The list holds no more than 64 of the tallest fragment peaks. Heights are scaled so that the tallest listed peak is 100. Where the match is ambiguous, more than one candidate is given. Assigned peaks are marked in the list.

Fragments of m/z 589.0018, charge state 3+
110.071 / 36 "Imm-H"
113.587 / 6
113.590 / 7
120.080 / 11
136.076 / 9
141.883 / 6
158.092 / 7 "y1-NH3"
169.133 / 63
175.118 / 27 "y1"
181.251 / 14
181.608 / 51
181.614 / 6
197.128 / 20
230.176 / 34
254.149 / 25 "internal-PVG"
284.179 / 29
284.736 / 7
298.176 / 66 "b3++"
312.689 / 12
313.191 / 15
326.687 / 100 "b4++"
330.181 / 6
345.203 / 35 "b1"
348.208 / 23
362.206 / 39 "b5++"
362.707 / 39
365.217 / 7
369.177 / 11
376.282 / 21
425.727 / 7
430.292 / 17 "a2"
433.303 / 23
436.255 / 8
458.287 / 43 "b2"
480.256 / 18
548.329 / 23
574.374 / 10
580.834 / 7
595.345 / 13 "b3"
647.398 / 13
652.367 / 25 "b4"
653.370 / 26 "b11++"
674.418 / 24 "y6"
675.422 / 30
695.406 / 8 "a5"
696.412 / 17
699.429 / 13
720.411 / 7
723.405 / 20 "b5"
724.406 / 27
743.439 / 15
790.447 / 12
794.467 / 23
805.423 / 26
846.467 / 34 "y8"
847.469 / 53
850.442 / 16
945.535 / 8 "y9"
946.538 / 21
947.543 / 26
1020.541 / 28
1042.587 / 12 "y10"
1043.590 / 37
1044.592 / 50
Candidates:
  (tmt)-DIHGAPVGDTLTLAR, probability 0.99
Elemental formula: C74[13C]4H130N21[15N]O24; Intensity explained: 38%; Bond coverage: 10 of 14; Protein match: Elongation factor 4 (lepA, P60787); Organism: Escherichia coli

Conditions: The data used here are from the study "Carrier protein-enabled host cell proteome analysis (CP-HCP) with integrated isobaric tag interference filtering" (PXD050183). The analysed material came from Escherichia coli. Recorded for this sample: strain: DH5-alpha; material: cell lysate digest; medium: LB broth. For digestion, trypsin was used. Instrument: Orbitrap Fusion (fragmentation by HCD).